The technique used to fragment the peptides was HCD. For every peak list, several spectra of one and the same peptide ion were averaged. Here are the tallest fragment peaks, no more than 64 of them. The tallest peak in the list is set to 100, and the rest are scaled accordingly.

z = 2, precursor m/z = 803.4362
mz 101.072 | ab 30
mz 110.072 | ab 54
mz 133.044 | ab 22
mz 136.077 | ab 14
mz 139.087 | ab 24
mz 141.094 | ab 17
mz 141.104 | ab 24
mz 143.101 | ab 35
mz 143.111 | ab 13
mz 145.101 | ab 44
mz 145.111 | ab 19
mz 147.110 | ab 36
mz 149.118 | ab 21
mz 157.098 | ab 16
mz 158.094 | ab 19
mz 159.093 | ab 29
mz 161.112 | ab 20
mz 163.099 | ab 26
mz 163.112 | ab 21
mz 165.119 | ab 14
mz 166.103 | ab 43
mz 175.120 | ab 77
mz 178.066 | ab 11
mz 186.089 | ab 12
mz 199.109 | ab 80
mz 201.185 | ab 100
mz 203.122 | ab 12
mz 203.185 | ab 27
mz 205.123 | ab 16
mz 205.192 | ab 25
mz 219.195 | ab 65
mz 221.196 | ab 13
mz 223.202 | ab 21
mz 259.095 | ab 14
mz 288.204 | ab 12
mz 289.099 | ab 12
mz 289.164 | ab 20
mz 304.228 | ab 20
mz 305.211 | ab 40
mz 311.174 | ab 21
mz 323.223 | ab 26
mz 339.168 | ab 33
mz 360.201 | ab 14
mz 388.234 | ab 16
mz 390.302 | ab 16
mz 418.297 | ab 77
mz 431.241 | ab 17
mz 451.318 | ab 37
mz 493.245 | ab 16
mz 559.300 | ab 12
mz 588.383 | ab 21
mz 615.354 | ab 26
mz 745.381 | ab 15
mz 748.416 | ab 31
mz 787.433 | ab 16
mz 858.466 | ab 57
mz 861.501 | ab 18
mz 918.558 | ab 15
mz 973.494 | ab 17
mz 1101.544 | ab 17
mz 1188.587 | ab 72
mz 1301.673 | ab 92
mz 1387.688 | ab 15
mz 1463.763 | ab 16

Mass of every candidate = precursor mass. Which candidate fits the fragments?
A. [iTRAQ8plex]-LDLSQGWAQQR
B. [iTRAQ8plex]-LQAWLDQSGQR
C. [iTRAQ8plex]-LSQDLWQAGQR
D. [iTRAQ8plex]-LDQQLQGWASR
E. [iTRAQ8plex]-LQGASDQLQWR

Candidate C. Per candidate, the matched b and y ions number 6 for A, 4 for B, 12 for C, 3 for D and 3 for E.

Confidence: almost certain, 99%
Fragment assignments:
m/z 101.072: Q immonium
m/z 158.094: y1-NH3+
m/z 159.093: W immonium
m/z 175.120: y1+
m/z 305.211: intact tag
m/z 360.201: y3+
m/z 390.302: a1+
m/z 418.297: b1+
m/z 431.241: y4+
m/z 559.300: y5+
m/z 745.381: y6+
m/z 748.416: b4+
m/z 858.466: y7+
m/z 861.501: b5+
m/z 973.494: y8+
m/z 1101.544: y9+
m/z 1188.587: y10+